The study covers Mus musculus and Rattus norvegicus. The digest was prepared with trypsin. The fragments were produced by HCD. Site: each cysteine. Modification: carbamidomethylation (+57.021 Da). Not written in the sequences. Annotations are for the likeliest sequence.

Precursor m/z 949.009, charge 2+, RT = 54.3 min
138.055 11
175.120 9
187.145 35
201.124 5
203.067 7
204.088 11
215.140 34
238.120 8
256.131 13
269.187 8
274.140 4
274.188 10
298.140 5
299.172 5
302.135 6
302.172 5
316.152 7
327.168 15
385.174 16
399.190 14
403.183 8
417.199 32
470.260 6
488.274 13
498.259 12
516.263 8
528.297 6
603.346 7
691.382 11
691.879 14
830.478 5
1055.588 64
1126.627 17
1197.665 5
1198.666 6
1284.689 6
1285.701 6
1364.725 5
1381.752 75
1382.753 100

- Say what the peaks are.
    175.120 y1
  274.188 y2
  603.346 y5
  830.478 y7
  1055.588 y9
  528.297 y9++
  1126.627 y10
  1197.665 y11
  1284.689 y12
  1381.752 y13
  691.382 y13++
  215.140 b2
  302.172 b3
  417.199 b4
  516.263 b5
  1364.725 y13-NH3
  399.190 b4-H2O
  498.259 b5-H2O
  187.145 a2
  488.274 a5
  201.124 LS internal
  203.067 SD internal
  238.120 PSA-H2O internal
  256.131 PSA internal
  298.140 LSD-H2O internal
  302.135 SDV internal
  316.152 LSD internal
  327.168 PSAA internal
  691.879 y13++ isotope
  1198.666 y11 isotope
  1285.701 y12 isotope
  1382.753 y13 isotope

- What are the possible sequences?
  TLSDVPSAAPQNLSLEVR [high, 99%]

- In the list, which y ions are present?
  y1, y2, y5, y7, y9, y10, y11, y12 and y13.

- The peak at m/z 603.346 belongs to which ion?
  Assignment for m/z 603.346: y5, i.e. the last 5 residues (SLEVR), charge 1+.

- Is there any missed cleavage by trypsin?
  No missed sites.